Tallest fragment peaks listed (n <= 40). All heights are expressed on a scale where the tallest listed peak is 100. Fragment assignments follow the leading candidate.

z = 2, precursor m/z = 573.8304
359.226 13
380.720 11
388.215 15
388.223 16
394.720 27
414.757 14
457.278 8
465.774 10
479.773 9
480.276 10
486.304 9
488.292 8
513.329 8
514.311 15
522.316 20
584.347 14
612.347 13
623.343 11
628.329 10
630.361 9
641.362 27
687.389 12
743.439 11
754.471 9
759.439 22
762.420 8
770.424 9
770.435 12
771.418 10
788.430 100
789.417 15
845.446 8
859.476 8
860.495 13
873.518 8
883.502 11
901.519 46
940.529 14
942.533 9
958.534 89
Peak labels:
359.23  y4
759.44  y8
860.50  y9
388.22  b4
584.35  b6
641.36  b7
788.43  b8
394.72  b8^2
901.52  b9
958.53  b10
479.77  b10^2
623.34  b7-H2O
770.42  b8-H2O
883.50  b9-H2O
940.53  b10-H2O
873.52  a9
480.28  b10^2 iso1
Top hit: ASKTPVGFIGLG (high, 99%)
Elemental formula: C53H87N13O15
Share of listed intensity explained: 64%
Bonds covered: 7 of 11
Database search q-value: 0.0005
Protein: 3-hydroxyisobutyrate dehydrogenase, mitochondrial (Hibadh, Q99L13)
Location: 36-47
Organism: Mus musculus
Precursor neutral mass: 1145.646 Da
Order not shown by the fragments: A1-K3, P5-V6, L11-G12

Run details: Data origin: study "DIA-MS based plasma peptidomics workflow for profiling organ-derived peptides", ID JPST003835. Sample: Mus musculus. Experimental condition: material: liver; extract: endogenous peptide extract. Digestion protocol: none (no protease). MS instrument: timsTOF HT.